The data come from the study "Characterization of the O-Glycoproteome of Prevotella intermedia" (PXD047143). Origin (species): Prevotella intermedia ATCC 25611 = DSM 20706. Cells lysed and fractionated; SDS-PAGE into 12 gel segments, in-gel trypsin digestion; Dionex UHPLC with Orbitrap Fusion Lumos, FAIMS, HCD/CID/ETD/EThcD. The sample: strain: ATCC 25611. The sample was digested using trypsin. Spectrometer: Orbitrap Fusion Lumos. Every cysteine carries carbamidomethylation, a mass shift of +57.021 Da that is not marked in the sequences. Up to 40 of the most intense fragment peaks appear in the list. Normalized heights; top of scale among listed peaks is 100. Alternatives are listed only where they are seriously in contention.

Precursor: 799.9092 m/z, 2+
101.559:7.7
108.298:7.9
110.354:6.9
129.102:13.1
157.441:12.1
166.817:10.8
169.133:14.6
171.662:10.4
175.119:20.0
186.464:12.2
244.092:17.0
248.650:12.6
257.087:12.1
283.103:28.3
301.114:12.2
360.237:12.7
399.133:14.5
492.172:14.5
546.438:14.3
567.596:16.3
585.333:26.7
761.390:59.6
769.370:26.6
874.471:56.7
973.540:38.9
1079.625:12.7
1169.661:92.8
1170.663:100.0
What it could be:
1. EGNEPVVIANSEGKR (confidence 0.99)
Modifications: none
Error: -1.3 ppm
Cleavages seen: 7 of 14
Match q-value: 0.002
Protein: Chaperone protein DnaK (dnaK, A0A2G8I9B2)
Protein's organism: Prevotella intermedia
Termini: one end was not made by the enzyme
Residues the ladder does not order: E1-N3, P5-V6, A9-E12, G13-K14
Peak assignments:
- y(1), 175.119
- internal NE, 244.092
- b(3)-H2O, 283.103
- b(3), 301.114
- y(3), 360.237
- y(11)++, 585.333
- y(7), 761.390
- y(8), 874.471
- y(9), 973.540
- y(11), 1169.661
- y(11) M+1, 1170.663